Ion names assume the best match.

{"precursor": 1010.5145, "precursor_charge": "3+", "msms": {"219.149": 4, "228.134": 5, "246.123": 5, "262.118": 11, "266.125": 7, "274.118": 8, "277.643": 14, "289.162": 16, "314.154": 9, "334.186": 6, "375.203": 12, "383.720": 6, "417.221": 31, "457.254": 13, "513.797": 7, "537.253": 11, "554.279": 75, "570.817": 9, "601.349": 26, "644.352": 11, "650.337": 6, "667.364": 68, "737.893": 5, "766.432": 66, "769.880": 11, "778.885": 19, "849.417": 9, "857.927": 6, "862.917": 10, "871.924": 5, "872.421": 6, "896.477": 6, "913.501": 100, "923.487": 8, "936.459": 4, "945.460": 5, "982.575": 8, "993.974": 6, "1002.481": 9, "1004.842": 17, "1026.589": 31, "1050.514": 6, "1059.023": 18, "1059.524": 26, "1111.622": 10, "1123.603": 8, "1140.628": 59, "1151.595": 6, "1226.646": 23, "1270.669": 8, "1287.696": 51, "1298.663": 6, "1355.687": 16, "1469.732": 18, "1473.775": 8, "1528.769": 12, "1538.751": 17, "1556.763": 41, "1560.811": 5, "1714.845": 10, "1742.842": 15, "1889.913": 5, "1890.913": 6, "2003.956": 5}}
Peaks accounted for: y2+ = 289.16, y3+ = 417.22, y4+ = 554.28, y4++ = 277.64, y5+ = 667.36, y5++ = 334.19, y6+ = 766.43, y6++ = 383.72, y7+ = 913.50, y7++ = 457.25, y8+ = 1026.59, y8++ = 513.80, y9+ = 1140.63, y9++ = 570.82, y10+ = 1287.70, y10++ = 644.35, y11+ = 1473.78, y12+ = 1560.81, b8+ = 982.58, b9+ = 1111.62, b10+ = 1226.65, b11+ = 1355.69, b12+ = 1469.73, b13+ = 1556.76, b13++ = 778.89, b14+ = 1742.84, b14++ = 871.92, b15+ = 1889.91, b15++ = 945.46, b16+ = 2003.96, b16++ = 1002.48, b17++ = 1059.02, y4-NH3+ = 537.25, y5-NH3+ = 650.34, y6-NH3++ = 375.20, y7-NH3+ = 896.48, y9-NH3+ = 1123.60, y10-NH3+ = 1270.67, b13-H2O+ = 1538.75, b13-H2O++ = 769.88, b14-H2O++ = 862.92, b15-H2O++ = 936.46, b16-NH3++ = 993.97, b17-NH3++ = 1050.51, b21-NH3++ = 1298.66, a13+ = 1528.77, precursor-NH3+++ = 1004.84, internal NL = 228.13, internal SW-CO = 246.12, internal FN = 262.12, internal HQ = 266.13, internal SW = 274.12, b14++ M+1 = 872.42, b17++ M+1 = 1059.52, b15+ M+1 = 1890.91
Interpretation: KVTMLRPK[+27.9949]EDENSWFNLFVIHQNR
Reliability: likely
Next best: [+27.9949]-KVTMLRPKEDENSWFNLFVIHQNR (long shot)
Same sequence; the site is what is uncertain.
Organism: Homo sapiens

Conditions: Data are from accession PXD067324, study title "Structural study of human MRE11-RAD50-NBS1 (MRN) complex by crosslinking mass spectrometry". The biological material was derived from Homo sapiens. MRN (Expi293F) with 80 bp dsDNA, ATP and ATM crosslinked with BS3, SDS-PAGE, in-gel trypsin digestion, C18 StageTips; EASY-nLC 1200 55 cm C18 column, Orbitrap Exploris 480 DDA top10, stepped HCD; xiSEARCH crosslink search. Sample details: material: purified recombinant MRN complex with ATM and DNA; strain: Expi293F (expression host); treatment: BS3 crosslinking with 80 bp dsDNA, ATP and ATM; extract: in-gel trypsin digest. Protease for the digest: trypsin. The instrument used was Orbitrap Exploris 480. Fragment m/z values are singly charged equivalents where a charge could be assigned, and as recorded otherwise.